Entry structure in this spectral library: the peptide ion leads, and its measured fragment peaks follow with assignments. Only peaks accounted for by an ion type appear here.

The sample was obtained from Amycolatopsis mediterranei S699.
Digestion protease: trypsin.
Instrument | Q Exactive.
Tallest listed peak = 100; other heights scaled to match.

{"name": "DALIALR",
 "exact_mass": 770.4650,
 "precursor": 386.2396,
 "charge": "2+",
 "Mz": [86.0967, 88.0395, 158.0913, 159.0759, 175.1185, 187.0707, 199.1796, 227.1748, 271.1763, 288.2023, 300.1549, 342.2144, 359.2384, 472.3232, 585.4071],
 "y": [100, 2, 2, 34, 18, 28, 16, 3, 3, 6, 8, 3, 47, 55, 28],
 "label": ["imm. L/I", "a1", "y1-NH3", "a2", "y1", "b2", "internal LI-CO", "internal LI", "y2-NH3", "y2", "b3", "y3-NH3", "y3", "y4", "y5"]}
Confidence: 98%

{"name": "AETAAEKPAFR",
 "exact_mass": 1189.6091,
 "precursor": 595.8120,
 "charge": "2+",
 "Mz": [84.0450, 84.0813, 102.0553, 169.0975, 173.0913, 175.1185, 201.0865, 244.1295, 284.1236, 302.1347, 355.1601, 373.1703, 409.7294, 445.2496, 490.2775, 495.7717, 551.2850, 560.2942, 586.8025, 618.3733, 747.4114, 818.4514, 889.4917, 990.5402],
 "y": [9, 22, 9, 7, 74, 42, 88, 11, 42, 35, 30, 22, 20, 38, 100, 81, 7, 12, 28, 76, 76, 96, 50, 70],
 "label": ["imm. E-H2O", "imm. K-NH3", "imm. E", "internal PA", "a2", "y1", "b2", "internal TAA", "b3-H2O", "b3", "b4-H2O", "b4", "y7++", "y8++", "y4", "y9++", "y10-H2O++", "y10++", "parent-H2O++", "y5", "y6", "y7", "y8", "y9"]}
Confidence: 99%

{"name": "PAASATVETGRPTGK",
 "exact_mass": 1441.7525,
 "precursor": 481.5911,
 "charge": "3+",
 "Mz": [102.0551, 129.1022, 130.0862, 141.1020, 147.1126, 169.0969, 186.1236, 240.1342, 499.2513, 615.3600, 716.4029, 845.4498],
 "y": [15, 100, 33, 61, 54, 49, 67, 31, 11, 15, 29, 30],
 "label": ["imm. E", "y1-H2O", "y1-NH3", "a2", "y1", "b2", "y2-H2O", "b3", "b6", "y6", "y7", "y8"]}
Confidence: 99%